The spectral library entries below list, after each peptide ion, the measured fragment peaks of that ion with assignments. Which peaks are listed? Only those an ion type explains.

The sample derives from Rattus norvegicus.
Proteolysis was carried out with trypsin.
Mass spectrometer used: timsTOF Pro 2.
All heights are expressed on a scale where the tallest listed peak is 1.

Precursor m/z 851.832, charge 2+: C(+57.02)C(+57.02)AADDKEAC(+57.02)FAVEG
#1 321.063:0.23 = b2
#2 392.101:0.13 = b3
#3 463.143:0.07 = b4
#4 693.190:0.09 = b6
#5 821.287:0.08 = b7
#6 842.811:0.08 = precursor-H2O 2+
#7 950.327:0.07 = b8
#8 1181.400:0.14 = b10
#9 1328.470:0.44 = b11
#10 1381.497:0.27 = b12-H2O
#11 1399.502:0.83 = b12
#12 1470.579:0.41 = a13
#13 1498.571:1.00 = b13
#14 1627.632:0.47 = b14
Estimated probability: 99%